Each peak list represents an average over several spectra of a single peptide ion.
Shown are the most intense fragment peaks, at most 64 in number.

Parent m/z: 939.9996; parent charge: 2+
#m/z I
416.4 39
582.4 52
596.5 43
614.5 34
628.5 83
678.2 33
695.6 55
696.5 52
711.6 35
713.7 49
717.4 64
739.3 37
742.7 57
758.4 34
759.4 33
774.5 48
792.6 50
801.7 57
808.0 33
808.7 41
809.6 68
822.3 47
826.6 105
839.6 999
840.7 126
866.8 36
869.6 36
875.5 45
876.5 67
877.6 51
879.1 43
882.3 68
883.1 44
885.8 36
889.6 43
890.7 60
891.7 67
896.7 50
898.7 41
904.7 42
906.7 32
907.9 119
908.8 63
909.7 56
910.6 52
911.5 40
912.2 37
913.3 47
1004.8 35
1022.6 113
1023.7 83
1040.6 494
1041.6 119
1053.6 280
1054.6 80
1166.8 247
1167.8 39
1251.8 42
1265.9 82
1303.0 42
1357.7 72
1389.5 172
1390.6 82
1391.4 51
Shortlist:
1) GSNIELVLDVPNPDLQR - confident
Mods: none; Calculated mass: 1877.9847 Da; Intensity explained: 56%; Protein: Probable glucan endo-1,3-beta-glucosidase BG3 (BG3, F4J270); Residues: 79-95; Organism: Arabidopsis thaliana; Order not shown by the fragments: G1-L6, D9-V10, P11-N12, P13-D14, L15-R17
Peak labels: 416.4 -> y3; 596.5 -> b6-H2O; 614.5 -> b6; 628.5 -> y5; 695.6 -> b7-H2O; 808.7 -> b8-H2O; 809.6 -> b8-NH3; 826.6 -> b8; 839.6 -> y7; 840.7 -> y7 iso1; 1022.6 -> b10-H2O; 1040.6 -> b10; 1041.6 -> b10 iso1; 1053.6 -> y9; 1054.6 -> y9 iso1; 1166.8 -> y10; 1167.8 -> y10 iso1; 1251.8 -> b12; 1265.9 -> y11

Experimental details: Organism: Arabidopsis thaliana. Ions fragmented via CID. The fragment scans are low resolution (about ±0.5 m/z).